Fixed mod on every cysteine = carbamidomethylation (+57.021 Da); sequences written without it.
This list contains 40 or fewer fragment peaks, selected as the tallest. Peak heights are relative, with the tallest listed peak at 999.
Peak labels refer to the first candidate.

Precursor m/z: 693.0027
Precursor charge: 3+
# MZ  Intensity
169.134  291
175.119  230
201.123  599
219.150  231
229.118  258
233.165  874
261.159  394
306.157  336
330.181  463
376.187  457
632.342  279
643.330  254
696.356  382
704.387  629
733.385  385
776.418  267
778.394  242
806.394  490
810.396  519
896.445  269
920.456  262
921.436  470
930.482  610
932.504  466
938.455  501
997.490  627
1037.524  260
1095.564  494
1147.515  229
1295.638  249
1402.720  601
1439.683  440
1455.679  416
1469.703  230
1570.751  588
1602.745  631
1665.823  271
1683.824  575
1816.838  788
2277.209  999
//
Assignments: 261.159 -> y2 +NK; 896.445 -> y16++; 696.356 -> b7; 1816.838 -> b17; 330.181 -> y3-H2O; 810.396 -> b8-NH3
Leading candidate: TPSNKPAMSAEQWIMGSNK - 0.40
Neutral mass: 2075.986 Da

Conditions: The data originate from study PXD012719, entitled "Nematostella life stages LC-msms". The sample analysed here came from Nematostella vectensis. The sample was digested using trypsin. Instrument | Q Exactive. Note that fragments of known charge are reported as if singly charged.